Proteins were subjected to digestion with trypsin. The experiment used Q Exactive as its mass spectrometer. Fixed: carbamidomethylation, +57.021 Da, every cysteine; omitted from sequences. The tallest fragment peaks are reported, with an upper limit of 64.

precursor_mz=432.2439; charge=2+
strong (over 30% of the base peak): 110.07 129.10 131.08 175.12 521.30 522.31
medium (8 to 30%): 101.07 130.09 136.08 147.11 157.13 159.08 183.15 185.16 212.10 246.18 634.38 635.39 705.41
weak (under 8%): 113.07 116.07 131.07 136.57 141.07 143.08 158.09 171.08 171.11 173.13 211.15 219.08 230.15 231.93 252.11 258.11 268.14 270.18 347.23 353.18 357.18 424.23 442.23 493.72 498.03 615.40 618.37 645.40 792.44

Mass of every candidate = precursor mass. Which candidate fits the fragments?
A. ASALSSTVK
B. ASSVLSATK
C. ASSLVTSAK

Answer: A

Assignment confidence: secure
Peak identities: 147.11 is y1, 246.18 is y2, 347.23 is y3, 521.30 is y5, 634.38 is y6, 705.41 is y7, 792.44 is y8, 159.08 is b2, 129.10 is y1-H2O, 130.09 is y1-NH3, 141.07 is b2-H2O, 212.10 is b3-H2O, 131.08 is a2